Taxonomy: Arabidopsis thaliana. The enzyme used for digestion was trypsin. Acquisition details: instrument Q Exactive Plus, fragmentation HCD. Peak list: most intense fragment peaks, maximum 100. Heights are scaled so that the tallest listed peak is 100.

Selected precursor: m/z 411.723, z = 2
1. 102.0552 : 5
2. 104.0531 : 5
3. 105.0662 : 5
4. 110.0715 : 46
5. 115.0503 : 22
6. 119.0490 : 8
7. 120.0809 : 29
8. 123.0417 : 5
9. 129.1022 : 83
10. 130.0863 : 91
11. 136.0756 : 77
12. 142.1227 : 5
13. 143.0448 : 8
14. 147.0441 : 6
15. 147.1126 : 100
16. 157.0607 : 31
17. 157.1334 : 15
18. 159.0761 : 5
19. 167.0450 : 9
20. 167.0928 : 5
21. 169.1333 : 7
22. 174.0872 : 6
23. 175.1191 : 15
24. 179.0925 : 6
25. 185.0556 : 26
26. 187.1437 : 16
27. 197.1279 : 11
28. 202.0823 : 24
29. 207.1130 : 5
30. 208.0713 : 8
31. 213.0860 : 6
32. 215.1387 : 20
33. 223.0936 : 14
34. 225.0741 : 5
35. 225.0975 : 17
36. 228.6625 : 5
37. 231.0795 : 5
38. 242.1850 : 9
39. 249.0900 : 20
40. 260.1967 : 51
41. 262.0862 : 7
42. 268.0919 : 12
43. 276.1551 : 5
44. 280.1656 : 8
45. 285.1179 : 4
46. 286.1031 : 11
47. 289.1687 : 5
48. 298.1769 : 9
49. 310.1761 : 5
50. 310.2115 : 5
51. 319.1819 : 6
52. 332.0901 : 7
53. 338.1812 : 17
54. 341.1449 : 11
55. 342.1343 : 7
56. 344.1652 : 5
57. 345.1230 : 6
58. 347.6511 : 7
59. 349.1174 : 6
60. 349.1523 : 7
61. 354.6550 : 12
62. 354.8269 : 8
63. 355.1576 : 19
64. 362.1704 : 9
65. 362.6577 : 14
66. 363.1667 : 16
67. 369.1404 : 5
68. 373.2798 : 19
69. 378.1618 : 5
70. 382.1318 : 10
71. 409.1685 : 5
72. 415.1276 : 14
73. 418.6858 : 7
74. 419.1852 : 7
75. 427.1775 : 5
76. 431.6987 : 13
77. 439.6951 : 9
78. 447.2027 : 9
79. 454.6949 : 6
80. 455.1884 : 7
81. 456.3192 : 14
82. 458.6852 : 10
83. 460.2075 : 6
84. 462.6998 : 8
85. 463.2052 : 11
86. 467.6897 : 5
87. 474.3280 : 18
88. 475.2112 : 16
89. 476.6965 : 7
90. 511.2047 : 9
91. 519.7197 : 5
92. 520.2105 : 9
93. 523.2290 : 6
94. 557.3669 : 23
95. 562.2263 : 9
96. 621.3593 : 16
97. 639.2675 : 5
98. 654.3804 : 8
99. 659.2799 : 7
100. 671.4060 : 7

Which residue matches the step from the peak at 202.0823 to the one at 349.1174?
The two peaks differ by 147.0351; this matches methionine (M) with oxidation, residue mass 147.0354.

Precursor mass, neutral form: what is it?
821.431 Da = 2 × (m/z − 1.00728).

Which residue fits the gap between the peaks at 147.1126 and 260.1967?
Subtraction gives 113.0841, which matches the residue mass of leucine or isoleucine (L/I) (113.0841).

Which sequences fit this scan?
SNM(+15.99)TLLK (99%)

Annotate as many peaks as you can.
imm(M) 104.0531, y1-H2O 129.1022, y1-NH3 130.0863, y1 147.1126, a2 174.0872, b2-NH3 185.0556, b2 202.0823, y4-H2O++ 228.6625, y2-H2O 242.1850, y2 260.1967, b3-CH4SO 285.1179, b3-NH3 332.0901, b3 349.1174, y3 373.2798, y4-H2O 456.3192, y4 474.3280, y5-CH4SO 557.3669, y5 621.3593, y6-CH4SO 671.4060

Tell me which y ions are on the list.
y1, y2, y3, y4 and y5.